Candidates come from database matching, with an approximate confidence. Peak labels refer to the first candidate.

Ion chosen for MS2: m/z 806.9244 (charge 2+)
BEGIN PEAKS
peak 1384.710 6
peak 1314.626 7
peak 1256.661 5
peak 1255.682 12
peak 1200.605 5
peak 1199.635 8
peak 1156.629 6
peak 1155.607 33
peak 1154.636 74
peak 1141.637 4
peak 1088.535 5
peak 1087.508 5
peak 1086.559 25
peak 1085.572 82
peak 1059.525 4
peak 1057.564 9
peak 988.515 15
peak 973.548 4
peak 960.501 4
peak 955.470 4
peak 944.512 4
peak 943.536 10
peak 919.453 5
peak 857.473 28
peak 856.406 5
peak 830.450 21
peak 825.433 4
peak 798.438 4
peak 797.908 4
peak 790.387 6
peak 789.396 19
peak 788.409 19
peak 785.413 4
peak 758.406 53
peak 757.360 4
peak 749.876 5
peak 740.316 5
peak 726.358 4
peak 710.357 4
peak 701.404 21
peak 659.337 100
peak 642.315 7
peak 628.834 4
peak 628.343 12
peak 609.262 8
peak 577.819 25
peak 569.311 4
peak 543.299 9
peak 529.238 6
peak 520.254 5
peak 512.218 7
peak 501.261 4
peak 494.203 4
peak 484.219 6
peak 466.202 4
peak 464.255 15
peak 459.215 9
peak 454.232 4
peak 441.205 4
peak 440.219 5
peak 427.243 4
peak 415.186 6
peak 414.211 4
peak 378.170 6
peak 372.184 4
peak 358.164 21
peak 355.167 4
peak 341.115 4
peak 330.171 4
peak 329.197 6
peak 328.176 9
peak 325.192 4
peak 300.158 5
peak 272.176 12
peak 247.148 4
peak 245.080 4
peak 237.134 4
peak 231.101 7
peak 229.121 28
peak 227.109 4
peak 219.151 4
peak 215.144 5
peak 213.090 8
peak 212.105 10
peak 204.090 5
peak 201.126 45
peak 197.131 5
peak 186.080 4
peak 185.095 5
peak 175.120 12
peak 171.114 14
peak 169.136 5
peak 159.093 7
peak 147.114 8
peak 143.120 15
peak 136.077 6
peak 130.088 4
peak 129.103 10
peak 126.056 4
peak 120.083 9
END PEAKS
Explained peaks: [(175.120, "y1"), (201.126, "a2"), (229.121, "b2"), (272.176, "y2"), (300.158, "internal-LEG"), (325.192, "internal-PNL"), (329.197, "y3"), (330.171, "a3"), (358.164, "b3"), (441.205, "b4-H2O"), (454.232, "internal-PNLE"), (459.215, "b4"), (569.311, "y11-NH3++"), (577.819, "y11++"), (628.343, "y12++"), (701.404, "y7"), (797.908, "prec-H2O++"), (830.450, "y8"), (943.536, "y9"), (1057.564, "y10"), (1154.636, "y11"), (1255.682, "y12"), (1384.710, "y13")]
Leading candidate: DIETPNLEGTLTGPR
How sure: very high
Modifications: none; Molecular formula: C68H113N19O26; Precursor mass error: +14.8 ppm; Intensity explained: 31%; From protein: Neuroblast differentiation-associated protein AHNAK (AHNAK, Q09666); Location: 542-556; Protein's organism: Homo sapiens; Residues the ladder does not order: D1-I2, G9-T12

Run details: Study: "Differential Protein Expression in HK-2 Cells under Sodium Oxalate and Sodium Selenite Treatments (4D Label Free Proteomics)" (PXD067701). Taxon: Homo sapiens. Sample details: strain: HK-2; material: cells; treatment: sodium oxalate. The proteins had been digested by trypsin. Setup: Q Exactive, HCD.